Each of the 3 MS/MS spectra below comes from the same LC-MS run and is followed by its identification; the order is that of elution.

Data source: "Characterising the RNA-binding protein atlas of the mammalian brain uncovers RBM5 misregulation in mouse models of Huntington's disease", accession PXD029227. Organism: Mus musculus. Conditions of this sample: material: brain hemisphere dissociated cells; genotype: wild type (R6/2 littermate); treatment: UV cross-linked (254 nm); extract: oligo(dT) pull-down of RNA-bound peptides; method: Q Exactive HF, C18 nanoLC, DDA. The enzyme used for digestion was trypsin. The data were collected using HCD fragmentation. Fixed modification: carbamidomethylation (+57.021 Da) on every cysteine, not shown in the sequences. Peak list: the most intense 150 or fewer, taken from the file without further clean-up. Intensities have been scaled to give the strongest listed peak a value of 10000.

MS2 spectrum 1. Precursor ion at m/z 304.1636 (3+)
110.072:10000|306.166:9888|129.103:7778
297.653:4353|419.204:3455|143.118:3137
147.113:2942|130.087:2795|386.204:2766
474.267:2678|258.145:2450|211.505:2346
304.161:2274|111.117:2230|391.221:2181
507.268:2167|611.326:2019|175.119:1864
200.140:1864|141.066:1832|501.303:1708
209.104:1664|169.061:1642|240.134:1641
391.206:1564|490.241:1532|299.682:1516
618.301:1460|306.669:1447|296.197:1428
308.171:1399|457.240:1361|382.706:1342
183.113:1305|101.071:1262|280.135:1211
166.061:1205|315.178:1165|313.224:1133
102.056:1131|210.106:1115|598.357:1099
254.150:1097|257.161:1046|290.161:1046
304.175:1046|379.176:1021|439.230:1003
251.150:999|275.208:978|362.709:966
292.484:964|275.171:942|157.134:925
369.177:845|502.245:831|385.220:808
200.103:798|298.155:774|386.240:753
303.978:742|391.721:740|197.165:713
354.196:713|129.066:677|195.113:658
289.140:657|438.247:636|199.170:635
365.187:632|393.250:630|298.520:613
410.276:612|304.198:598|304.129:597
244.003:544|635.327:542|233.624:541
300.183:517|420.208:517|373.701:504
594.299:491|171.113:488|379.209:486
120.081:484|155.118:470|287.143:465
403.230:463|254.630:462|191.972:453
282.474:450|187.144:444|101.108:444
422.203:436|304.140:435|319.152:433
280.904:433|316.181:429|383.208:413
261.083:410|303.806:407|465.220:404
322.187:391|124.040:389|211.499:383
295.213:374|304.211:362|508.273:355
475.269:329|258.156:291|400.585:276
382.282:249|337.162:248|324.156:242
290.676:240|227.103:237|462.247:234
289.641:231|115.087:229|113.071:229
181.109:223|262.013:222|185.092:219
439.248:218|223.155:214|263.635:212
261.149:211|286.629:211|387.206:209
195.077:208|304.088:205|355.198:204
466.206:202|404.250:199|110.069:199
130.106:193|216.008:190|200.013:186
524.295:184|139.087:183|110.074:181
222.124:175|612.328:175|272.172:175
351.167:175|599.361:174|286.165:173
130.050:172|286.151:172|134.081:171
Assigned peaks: 147.11 (y1), 275.17 (y2), 403.23 (y3), 474.27 (y4), 611.33 (y5), 306.17 (y5 2+), 362.71 (y6 2+), 391.22 (y7 2+), 261.15 (y7 3+), 254.63 (b5 2+), 129.10 (y1-H2O), 130.09 (y1-NH3), 257.16 (y2-H2O), 258.15 (y2-NH3), 385.22 (y3-H2O), 386.20 (y3-NH3), 457.24 (y4-NH3), 594.30 (y5-NH3), 297.65 (y5-NH3 2+), 354.20 (y6-NH3 2+), 382.71 (y7-NH3 2+), 169.06 (b2-H2O), 419.20 (b4-H2O), 490.24 (b5-H2O), 618.30 (b6-H2O), 102.06 (a1), 304.16 (p 3+), 143.12 (int GI-CO), 171.11 (int GI), 181.11 (int HA-CO), 200.10 (int AQ), 209.10 (int HA), 223.16 (int IH-CO), 251.15 (int IH), 308.17 (int GIH), 322.19 (int IHA), 337.16 (int HAQ), 379.21 (int GIHA), 465.22 (int HAQQ), 101.07 (immonium Q), 101.11 (immonium K), 110.07 (immonium H), 130.11 (y1-H2O iso1), 298.16 (y5-NH3 2+ iso1), 306.67 (y5 2+ iso1), 383.21 (y7-NH3 2+ iso1), 387.21 (y3-NH3 iso1), 391.72 (y7 2+ iso1), 420.21 (b4-H2O iso1), 475.27 (y4 iso1), 612.33 (y5 iso1)
Best match: EGIHAQQK
Match probability: 99%
Elemental formula: C38H63N13O13; Share of listed intensity explained: 57%
Apparently also in the isolation window: KALPPEKK (3+, m/z 304.20): 200.14 (b2), 275.21 (y2), 313.22 (b3), 404.25 (y3), 410.28 (b4), 501.30 (y4), 598.36 (y5)

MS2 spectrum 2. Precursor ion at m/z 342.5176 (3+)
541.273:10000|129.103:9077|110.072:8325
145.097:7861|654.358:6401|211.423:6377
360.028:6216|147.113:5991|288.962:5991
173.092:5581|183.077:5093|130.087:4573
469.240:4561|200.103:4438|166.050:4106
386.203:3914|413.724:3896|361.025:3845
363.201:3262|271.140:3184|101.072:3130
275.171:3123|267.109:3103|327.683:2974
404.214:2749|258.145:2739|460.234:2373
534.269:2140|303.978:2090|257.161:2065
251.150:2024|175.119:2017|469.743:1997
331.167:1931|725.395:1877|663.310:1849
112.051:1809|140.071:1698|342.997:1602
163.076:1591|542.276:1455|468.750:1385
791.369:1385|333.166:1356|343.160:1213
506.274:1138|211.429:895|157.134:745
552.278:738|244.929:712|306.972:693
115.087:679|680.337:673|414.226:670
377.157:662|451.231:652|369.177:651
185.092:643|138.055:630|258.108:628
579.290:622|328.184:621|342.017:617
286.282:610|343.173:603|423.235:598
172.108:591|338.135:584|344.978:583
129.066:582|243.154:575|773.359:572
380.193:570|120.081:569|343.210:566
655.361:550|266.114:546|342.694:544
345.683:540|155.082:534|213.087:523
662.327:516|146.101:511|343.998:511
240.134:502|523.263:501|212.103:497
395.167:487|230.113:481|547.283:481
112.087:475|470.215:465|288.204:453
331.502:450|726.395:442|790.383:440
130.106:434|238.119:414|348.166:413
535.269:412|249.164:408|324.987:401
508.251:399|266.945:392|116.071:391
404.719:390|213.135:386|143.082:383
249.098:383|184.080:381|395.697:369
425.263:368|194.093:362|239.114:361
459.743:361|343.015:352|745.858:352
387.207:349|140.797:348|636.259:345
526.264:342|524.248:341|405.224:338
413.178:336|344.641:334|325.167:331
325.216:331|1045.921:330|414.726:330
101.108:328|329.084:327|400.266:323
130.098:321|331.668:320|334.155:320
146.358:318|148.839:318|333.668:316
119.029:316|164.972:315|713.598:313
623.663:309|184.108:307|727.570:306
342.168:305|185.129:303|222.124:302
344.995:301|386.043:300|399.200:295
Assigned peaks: 147.11 (y1), 275.17 (y2), 404.21 (y3), 541.27 (y4), 271.14 (y4 2+), 654.36 (y5), 327.68 (y5 2+), 725.40 (y6), 363.20 (y6 2+), 413.72 (y7 2+), 200.10 (b2), 129.10 (y1-H2O), 130.09 (y1-NH3), 257.16 (y2-H2O), 258.15 (y2-NH3), 386.20 (y3-H2O), 523.26 (y4-H2O), 524.25 (y4-NH3), 468.75 (y8-H2O 2+), 469.24 (y8-NH3 2+), 183.08 (b2-NH3), 172.11 (a2), 145.10 (int TA-CO), 155.08 (int TA-H2O), 157.13 (int AL-CO), 173.09 (int TA), 185.13 (int AL), 212.10 (int QT-H2O), 230.11 (int QT), 239.11 (int HE-CO), 249.10 (int HE-H2O), 251.15 (int LH), 258.11 (int EQ), 267.11 (int HE), 377.16 (int HEQ-H2O), 380.19 (int LHE), 395.17 (int HEQ), 423.24 (int TALH), 451.23 (int ALHE), 508.25 (int LHEQ), 101.07 (immonium Q), 101.11 (immonium K), 110.07 (immonium H), 130.11 (y1-H2O iso1), 146.10 (int TA-CO iso1), 184.08 (b2-NH3 iso1), 328.18 (y5 2+ iso1), 387.21 (y3-H2O iso1), 414.23 (y7 2+ iso1), 414.73 (y7 2+ iso2), 469.74 (y8-NH3 2+ iso1), 542.28 (y4 iso1), 655.36 (y5 iso1), 726.40 (y6 iso1)
Best match: AQTALHEQK
Match probability: 99%
Elemental formula: C43H72N14O15; Share of listed intensity explained: 60%

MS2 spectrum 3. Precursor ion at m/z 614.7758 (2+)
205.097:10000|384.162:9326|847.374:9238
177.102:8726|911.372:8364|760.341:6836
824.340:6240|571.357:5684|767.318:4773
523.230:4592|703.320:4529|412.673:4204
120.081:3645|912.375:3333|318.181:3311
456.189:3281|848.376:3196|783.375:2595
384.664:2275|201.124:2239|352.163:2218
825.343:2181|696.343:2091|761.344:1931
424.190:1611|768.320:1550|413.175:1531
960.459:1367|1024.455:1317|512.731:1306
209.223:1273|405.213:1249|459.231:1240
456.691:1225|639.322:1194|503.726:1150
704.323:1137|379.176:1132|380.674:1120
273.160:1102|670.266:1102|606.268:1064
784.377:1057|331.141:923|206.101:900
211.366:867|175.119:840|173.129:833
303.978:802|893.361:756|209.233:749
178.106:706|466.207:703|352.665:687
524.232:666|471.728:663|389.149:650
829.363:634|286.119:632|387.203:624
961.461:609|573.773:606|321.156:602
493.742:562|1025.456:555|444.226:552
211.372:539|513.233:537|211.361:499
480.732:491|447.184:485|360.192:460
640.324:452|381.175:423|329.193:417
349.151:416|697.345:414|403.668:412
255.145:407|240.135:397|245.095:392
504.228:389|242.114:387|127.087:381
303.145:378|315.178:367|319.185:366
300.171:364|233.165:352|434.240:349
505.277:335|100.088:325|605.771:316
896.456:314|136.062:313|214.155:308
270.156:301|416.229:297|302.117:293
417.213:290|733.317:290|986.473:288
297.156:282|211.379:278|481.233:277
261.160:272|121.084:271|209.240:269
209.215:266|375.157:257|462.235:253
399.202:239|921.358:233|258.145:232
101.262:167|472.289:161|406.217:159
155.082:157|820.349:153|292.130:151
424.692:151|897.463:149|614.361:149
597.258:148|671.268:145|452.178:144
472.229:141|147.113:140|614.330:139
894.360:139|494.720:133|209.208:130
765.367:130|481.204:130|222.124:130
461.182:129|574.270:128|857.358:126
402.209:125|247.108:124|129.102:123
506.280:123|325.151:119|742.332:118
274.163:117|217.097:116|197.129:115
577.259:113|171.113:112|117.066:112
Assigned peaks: 175.12 (y1), 379.18 (y3), 466.21 (y4), 523.23 (y5), 670.27 (y6), 767.32 (y7), 384.16 (y7 2+), 824.34 (y8), 412.67 (y8 2+), 911.37 (y9), 456.19 (y9 2+), 1024.46 (y10), 512.73 (y10 2+), 205.10 (b2), 318.18 (b3), 405.21 (b4), 462.24 (b5), 315.18 (y3-CH4SO), 402.21 (y4-CH4SO), 459.23 (y5-CH4SO), 703.32 (y7-CH4SO), 352.16 (y7-CH4SO 2+), 375.16 (y7-H2O 2+), 760.34 (y8-CH4SO), 380.67 (y8-CH4SO 2+), 403.67 (y8-H2O 2+), 847.37 (y9-CH4SO), 893.36 (y9-H2O), 424.19 (y9-CH4SO 2+), 447.18 (y9-H2O 2+), 960.46 (y10-CH4SO), 480.73 (y10-CH4SO 2+), 503.73 (y10-H2O 2+), 577.26 (y11-H2O 2+), 300.17 (b3-H2O), 387.20 (b4-H2O), 444.23 (b5-H2O), 177.10 (a2), 434.24 (a5), 605.77 (p-H2O 2+), 606.27 (p-NH3 2+), 127.09 (int GP-CO), 155.08 (int GP), 173.13 (int LS-CO), 201.12 (int LS), 233.17 (int FL-CO), 240.14 (int LSG-H2O), 242.11 (int SGP), 245.10 (int PM[+15.9949]), 258.15 (int LSG), 261.16 (int FL), 302.12 (int GPM[+15.9949]), 389.15 (int SGPM[+15.9949]), 120.08 (immonium F), 121.08 (immonium F iso1), 178.11 (a2 iso1), 206.10 (b2 iso1), 319.19 (b3 iso1), 352.67 (y7-CH4SO 2+ iso1), 381.18 (y8-CH4SO 2+ iso1), 384.66 (y7 2+ iso1), 406.22 (b4 iso1), 413.18 (y8 2+ iso1), 424.69 (y9-CH4SO 2+ iso1), 456.69 (y9 2+ iso1), 481.23 (y10-CH4SO 2+ iso1), 504.23 (y10-H2O 2+ iso1), 513.23 (y10 2+ iso1), 524.23 (y5 iso1), 671.27 (y6 iso1), 704.32 (y7-CH4SO iso1), 761.34 (y8-CH4SO iso1), 768.32 (y7 iso1), 825.34 (y8 iso1), 848.38 (y9-CH4SO iso1), 894.36 (y9-H2O iso1), 912.38 (y9 iso1), 961.46 (y10-CH4SO iso1), 1025.46 (y10 iso1)
Best match: GFLSGPM[+15.9949]GSGM[+15.9949]R
Match probability: 99%
Elemental formula: C50H81N15O17S2; Share of listed intensity explained: 80%